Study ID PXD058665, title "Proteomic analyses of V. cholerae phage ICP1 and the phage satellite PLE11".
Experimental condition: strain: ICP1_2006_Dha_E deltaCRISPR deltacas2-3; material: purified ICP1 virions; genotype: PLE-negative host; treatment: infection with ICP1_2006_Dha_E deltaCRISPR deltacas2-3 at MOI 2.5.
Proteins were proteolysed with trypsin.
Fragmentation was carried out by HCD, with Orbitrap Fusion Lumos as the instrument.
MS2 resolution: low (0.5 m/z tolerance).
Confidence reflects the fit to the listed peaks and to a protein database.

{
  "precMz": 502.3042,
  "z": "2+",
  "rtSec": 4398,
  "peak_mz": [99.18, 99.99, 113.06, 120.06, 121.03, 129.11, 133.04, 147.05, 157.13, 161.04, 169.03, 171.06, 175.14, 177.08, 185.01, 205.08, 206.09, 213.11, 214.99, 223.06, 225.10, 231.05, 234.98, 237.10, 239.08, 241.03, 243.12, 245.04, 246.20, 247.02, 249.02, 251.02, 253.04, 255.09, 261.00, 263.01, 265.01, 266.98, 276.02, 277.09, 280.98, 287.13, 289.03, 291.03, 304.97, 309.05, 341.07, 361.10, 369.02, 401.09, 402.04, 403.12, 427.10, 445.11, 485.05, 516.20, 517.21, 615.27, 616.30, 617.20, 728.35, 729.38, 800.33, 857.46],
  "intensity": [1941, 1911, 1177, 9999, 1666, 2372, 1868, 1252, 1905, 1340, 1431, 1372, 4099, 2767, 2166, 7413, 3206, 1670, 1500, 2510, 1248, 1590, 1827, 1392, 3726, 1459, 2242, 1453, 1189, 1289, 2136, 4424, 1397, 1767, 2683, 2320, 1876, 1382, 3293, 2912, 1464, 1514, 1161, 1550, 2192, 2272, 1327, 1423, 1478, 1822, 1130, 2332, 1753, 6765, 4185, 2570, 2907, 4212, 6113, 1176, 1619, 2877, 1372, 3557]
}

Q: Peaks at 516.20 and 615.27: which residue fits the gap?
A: They sit 99.07 apart, and that matches valine (V) (residue mass 99.07).

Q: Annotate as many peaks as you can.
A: 205.08 = b2 | 615.27 = y5 | 175.14 = y1 | 276.02 = b3 | 177.08 = a2 | 516.20 = y4 | 728.35 = y6

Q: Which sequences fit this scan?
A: FGAIVVLER (confidence 98%)

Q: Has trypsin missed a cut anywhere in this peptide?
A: Zero.

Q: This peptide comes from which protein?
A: Putative Gp5 baseplate hub subunit and tail lysozyme (ORF207, F1D1N1, Vibrio phage), residues 162 to 170.

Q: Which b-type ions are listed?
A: b2 and b3.